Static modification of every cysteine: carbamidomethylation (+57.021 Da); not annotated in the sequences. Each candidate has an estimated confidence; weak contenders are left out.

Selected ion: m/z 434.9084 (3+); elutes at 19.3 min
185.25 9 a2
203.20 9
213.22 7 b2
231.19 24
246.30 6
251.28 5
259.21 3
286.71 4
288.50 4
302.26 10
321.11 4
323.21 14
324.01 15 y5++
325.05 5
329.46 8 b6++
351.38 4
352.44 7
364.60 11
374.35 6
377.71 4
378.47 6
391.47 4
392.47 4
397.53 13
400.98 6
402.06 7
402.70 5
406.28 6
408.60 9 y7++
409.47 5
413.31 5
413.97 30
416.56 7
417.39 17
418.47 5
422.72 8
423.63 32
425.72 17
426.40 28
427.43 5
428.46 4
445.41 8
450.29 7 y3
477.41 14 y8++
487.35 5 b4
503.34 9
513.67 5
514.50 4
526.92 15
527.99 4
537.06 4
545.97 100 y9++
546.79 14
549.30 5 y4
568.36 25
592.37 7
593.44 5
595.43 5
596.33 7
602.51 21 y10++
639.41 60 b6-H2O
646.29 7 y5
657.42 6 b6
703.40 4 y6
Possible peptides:
* VLHHLGPVM[Oxidation]QR (prob. 99%)
Modifications: oxidation on M9 | Formula: C57H95N19O14S | Calculated monoisotopic mass: 1301.7027 Da | Mass error: +0.5 ppm | Share of listed intensity explained: 38% | Backbone bonds with an ion: 8 of 10 | Measured neutral mass: 1301.703 Da

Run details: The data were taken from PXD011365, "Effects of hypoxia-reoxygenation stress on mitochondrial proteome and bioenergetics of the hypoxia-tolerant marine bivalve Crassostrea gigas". Species of origin: Magallana gigas. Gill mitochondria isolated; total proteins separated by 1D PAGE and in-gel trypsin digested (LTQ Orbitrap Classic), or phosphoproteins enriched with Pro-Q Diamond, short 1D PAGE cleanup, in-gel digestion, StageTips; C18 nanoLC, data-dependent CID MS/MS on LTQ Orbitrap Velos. Sample details: material: gill mitochondria; extract: phosphoprotein-enriched mitochondrial proteins. Cleavage enzyme: trypsin. Fragmentation technique: CID. Fragment m/z values are accurate only to about 0.5.